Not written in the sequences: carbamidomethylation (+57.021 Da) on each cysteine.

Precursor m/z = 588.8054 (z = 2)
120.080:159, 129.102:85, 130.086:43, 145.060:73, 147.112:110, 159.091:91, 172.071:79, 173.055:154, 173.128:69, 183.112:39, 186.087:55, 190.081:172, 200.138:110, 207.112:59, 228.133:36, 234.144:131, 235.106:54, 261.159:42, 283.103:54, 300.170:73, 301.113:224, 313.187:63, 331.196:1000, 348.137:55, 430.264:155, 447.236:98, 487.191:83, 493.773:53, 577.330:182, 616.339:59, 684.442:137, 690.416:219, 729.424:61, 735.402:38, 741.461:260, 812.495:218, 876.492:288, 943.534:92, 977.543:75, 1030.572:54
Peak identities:
120.080 → F immonium
129.102 → y1-18
130.086 → y1-17
145.060 → a2
147.112 → y1
159.091 → W immonium
173.055 → b2
186.087 → int(GQ)
234.144 → y2
261.159 → int(LF)
283.103 → b3-18
300.170 → int(WL)
301.113 → b3
313.187 → y3-18
331.196 → y3
430.264 → y4
447.236 → int(WLF)
487.191 → b4
493.773 → y8-18(2+)
577.330 → y5
690.416 → y6
876.492 → y7
Suggested sequence: DGQWLFVPSK
Estimated probability: 99%
Modifications: none; Calculated monoisotopic mass: 1175.5975 Da; Backbone bonds with an ion: 8 of 9

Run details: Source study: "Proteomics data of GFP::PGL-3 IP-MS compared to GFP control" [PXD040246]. Organism: Caenorhabditis elegans. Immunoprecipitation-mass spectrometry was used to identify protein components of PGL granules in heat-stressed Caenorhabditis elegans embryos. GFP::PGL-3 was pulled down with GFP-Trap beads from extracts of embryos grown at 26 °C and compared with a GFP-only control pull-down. Recorded for this sample: material: embryos; treatment: heat stress (26 °C); extract: GFP-Trap immunoprecipitation. The proteins had been digested by trypsin. Note that the data were acquired on Orbitrap Exploris 480 with HCD fragmentation.